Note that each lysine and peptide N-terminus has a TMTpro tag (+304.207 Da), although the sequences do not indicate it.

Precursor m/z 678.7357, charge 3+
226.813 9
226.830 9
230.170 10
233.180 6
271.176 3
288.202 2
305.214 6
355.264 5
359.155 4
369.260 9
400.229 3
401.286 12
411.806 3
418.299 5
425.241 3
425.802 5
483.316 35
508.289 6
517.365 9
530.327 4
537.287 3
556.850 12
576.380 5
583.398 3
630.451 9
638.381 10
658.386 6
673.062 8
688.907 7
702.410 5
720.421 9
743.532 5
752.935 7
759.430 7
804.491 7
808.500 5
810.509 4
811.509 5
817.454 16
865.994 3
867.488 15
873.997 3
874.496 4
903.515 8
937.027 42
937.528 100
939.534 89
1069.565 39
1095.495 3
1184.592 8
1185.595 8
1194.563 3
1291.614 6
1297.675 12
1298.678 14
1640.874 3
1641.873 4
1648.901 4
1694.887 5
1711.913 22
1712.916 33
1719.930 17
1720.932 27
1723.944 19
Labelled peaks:
- y2, 288.20
- y3, 401.29
- y4, 530.33
- y5, 658.39
- y6, 759.43
- y8, 1069.57
- y9, 1184.59
- y10, 1297.68
- b1^2+, 369.26
- b2^2+, 425.80
- b3^2+, 483.32
- b4^2+, 556.85
- b5^2+, 638.38
- b6^2+, 688.91
- b7^2+, 752.94
- b8^2+, 817.45
- b9^2+, 874.00
- y2-NH3, 271.18
- precursor-NH3^3+, 673.06
- internal TQE, 359.16
- intact tag, 305.21
- b9^2+ iso1, 874.50
- y9 iso1, 1185.60
- y10 iso1, 1298.68
Top hit: KLDFYTQELLR
Certainty: high
Other possibilities: n/a
Molecular formula: C82[13C]14H154N18[15N]4O25; Calculated monoisotopic mass: 2033.1807 Da; Precursor mass error: +2.3 ppm; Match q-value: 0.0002; Measured neutral mass: 2033.185 Da; Stretches of unproven order: L10-R11

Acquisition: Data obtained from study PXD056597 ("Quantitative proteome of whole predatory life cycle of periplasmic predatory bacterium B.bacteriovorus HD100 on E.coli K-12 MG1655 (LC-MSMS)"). Organism(s): Bdellovibrio bacteriovorus HD100. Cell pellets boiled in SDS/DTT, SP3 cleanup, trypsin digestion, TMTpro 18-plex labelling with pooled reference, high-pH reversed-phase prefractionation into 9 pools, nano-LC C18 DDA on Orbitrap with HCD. Experimental condition: strain: HD100 and K-12 MG1655; material: cell pellet; genotype: wild type; medium: Ca/HEPES buffer. Protease: trypsin. Data were collected on Orbitrap Fusion Lumos.